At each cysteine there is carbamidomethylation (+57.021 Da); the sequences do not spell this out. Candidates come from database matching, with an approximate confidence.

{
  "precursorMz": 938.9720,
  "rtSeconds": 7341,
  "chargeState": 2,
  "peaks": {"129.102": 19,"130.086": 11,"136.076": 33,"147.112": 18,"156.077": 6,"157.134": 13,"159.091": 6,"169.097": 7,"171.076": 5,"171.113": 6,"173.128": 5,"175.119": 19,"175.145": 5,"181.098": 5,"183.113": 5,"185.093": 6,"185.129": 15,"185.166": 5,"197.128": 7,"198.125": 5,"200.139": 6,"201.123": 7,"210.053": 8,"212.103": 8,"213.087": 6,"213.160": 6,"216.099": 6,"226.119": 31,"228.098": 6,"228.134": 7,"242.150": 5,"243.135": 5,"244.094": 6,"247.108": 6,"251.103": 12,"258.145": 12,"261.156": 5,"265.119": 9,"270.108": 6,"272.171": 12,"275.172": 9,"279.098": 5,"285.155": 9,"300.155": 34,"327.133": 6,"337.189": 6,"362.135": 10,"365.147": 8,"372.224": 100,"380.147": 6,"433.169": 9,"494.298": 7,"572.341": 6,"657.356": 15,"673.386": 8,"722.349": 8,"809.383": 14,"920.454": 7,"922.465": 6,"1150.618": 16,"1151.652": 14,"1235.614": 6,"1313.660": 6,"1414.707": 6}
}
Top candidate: LADYTYSNYLTSIPQK
Confidence: 0.99
Calculated mass: 1875.9254 Da | Error: +2.1 ppm | Share of listed intensity explained: 60% | Backbone bonds with an ion: 10 of 15 | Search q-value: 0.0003 | Source protein: CUB-like domain-containing protein (CELE_ZK896.5, Q9XUA8) | Species: Caenorhabditis elegans | Order not shown by the fragments: L1-A2, S7-L10, S12-I13
Annotation:
m/z 129.102: y1-H2O
m/z 130.086: y1-NH3
m/z 136.076: imm(Y)
m/z 147.112: y1
m/z 157.134: a2
m/z 173.128: internal-SI-CO
m/z 183.113: internal-SI-H2O
m/z 185.129: b2
m/z 198.125: internal-PQ-CO
m/z 201.123: internal-SI
m/z 226.119: internal-PQ
m/z 247.108: internal-YT-H2O
m/z 251.103: internal-YS
m/z 258.145: y2-NH3
m/z 265.119: internal-YT
m/z 275.172: y2
m/z 279.098: internal-DY
m/z 300.155: b3
m/z 362.135: internal-DYT-H2O
m/z 365.147: internal-YSN
m/z 372.224: y3
m/z 380.147: internal-DYT
m/z 572.341: y5
m/z 673.386: y6
m/z 1150.618: y10
m/z 1313.660: y11
m/z 1414.707: y12

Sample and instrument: Species in the dataset: Caenorhabditis elegans and Homo sapiens. The digestion used trypsin. Mass spectrometer: Q Exactive HF. Fragmentation method: HCD.